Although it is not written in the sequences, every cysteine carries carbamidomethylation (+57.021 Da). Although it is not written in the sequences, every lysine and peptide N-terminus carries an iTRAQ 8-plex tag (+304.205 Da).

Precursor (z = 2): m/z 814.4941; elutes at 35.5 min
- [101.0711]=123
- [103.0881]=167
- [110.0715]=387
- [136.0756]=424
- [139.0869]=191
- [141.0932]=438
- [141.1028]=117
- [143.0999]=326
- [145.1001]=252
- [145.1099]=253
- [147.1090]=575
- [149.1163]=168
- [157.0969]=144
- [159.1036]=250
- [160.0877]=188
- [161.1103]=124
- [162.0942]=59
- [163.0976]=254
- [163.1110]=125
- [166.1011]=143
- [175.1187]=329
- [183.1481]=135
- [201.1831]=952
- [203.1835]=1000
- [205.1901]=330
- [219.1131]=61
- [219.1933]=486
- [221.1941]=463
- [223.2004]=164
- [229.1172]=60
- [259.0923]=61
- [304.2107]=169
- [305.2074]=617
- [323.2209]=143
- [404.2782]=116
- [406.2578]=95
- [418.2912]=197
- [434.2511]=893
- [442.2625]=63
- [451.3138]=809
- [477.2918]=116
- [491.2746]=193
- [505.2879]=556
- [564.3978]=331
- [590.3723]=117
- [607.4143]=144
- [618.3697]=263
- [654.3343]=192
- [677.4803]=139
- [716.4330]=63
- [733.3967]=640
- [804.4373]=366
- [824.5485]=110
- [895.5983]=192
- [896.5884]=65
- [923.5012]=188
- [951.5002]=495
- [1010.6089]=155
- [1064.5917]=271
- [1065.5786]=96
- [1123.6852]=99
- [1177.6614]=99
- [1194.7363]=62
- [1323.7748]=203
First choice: EAIDAFILK, 0.99
Mods: only the fixed ones | Elemental formula: C62[13C]14H126N16[15N]2O20 | Monoisotopic mass: 1626.9806 Da | Precursor mass error: -4.3 ppm | Share of listed intensity explained: 38% | Backbone bonds with an ion: 8 of 8 | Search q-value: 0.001 | From protein: Argininosuccinate synthase (argG, B0JM14) | Residues: 324-332 | Species: Microcystis aeruginosa | Observed mass: 1626.974 Da | Residues the ladder does not order: none
Peak labels:
- [101.0711]=123 "?"
- [103.0881]=167 "?"
- [110.0715]=387 "?"
- [136.0756]=424 "?"
- [139.0869]=191 "?"
- [141.0932]=438 "?"
- [141.1028]=117 "?"
- [143.0999]=326 "?"
- [145.1001]=252 "?"
- [145.1099]=253 "?"
- [147.1090]=575 "?"
- [149.1163]=168 "?"
- [157.0969]=144 "?"
- [159.1036]=250 "?"
- [160.0877]=188 "?"
- [161.1103]=124 "?"
- [162.0942]=59 "?"
- [163.0976]=254 "?"
- [163.1110]=125 "?"
- [166.1011]=143 "?"
- [175.1187]=329 "?"
- [183.1481]=135 "?"
- [201.1831]=952 "?"
- [203.1835]=1000 "?"
- [205.1901]=330 "?"
- [219.1131]=61 "?"
- [219.1933]=486 "?"
- [221.1941]=463 "?"
- [223.2004]=164 "?"
- [229.1172]=60 "?"
- [259.0923]=61 "?"
- [304.2107]=169 "?"
- [305.2074]=617 "tag ion"
- [323.2209]=143 "?"
- [404.2782]=116 "?"
- [406.2578]=95 "a1"
- [418.2912]=197 "?"
- [434.2511]=893 "b1"
- [442.2625]=63 "?"
- [451.3138]=809 "y1"
- [477.2918]=116 "a2"
- [491.2746]=193 "?"
- [505.2879]=556 "b2"
- [564.3978]=331 "y2"
- [590.3723]=117 "a3"
- [607.4143]=144 "?"
- [618.3697]=263 "b3"
- [654.3343]=192 "?"
- [677.4803]=139 "y3"
- [716.4330]=63 "?"
- [733.3967]=640 "b4"
- [804.4373]=366 "b5"
- [824.5485]=110 "y4"
- [895.5983]=192 "?"
- [896.5884]=65 "?"
- [923.5012]=188 "a6"
- [951.5002]=495 "b6"
- [1010.6089]=155 "y6"
- [1064.5917]=271 "b7"
- [1065.5786]=96 "?"
- [1123.6852]=99 "y7"
- [1177.6614]=99 "b8"
- [1194.7363]=62 "y8"
- [1323.7748]=203 "?"

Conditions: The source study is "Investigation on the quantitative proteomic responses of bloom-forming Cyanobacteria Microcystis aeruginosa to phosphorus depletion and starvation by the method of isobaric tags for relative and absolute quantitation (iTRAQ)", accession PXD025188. Sample from Microcystis aeruginosa. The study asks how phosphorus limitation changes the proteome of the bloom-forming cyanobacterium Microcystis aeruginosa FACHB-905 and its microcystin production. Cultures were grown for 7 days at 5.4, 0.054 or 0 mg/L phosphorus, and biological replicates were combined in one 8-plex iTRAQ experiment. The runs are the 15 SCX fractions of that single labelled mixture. Conditions of this sample: strain: FACHB-905; material: cells; medium: BG-11 with varied phosphorus; time: 7 days; mixed conditions: phosphorus 5.4 mg/L (2 replicates), 0.054 mg/L (3 replicates), 0 mg/L (3 replicates); fraction: SCX fraction 10. Proteolysis: trypsin. Fragmentation by HCD; spectra measured on Q Exactive HF.